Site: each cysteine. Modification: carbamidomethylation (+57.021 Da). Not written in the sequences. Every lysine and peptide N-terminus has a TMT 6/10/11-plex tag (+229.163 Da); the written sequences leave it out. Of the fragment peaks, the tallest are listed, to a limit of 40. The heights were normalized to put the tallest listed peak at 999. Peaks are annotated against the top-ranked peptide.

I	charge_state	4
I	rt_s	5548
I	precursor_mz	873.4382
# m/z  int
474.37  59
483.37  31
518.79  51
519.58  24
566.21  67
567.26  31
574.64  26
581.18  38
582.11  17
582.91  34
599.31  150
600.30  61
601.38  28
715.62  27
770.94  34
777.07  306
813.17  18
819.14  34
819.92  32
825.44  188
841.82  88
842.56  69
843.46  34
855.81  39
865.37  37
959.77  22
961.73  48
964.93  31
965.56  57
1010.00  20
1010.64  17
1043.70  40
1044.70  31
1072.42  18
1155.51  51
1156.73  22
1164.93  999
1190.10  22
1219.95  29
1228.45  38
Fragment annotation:
1043.70 → y16^2
599.31 → b4
965.56 → b8
1164.93 → b10
600.30 → b4 M+1
Leading candidate: GPSQPPTAAQPSGPVNM(+15.99)EETRPEGGYFSK
Certainty: tentative, 60%
Other possibilities: none

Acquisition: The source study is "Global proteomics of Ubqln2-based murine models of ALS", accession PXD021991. Species in the dataset: Homo sapiens and Mus musculus. Sample details: material: hippocampus; tmt channels: Ubqln2 knockout and wild type littermates mixed; method: TMT10-plex SPS-MS3, Orbitrap Fusion; fraction: 3. Protease used: trypsin. Which fragmentation method? CID. Fragment masses are of low resolution, good to about 0.5 m/z.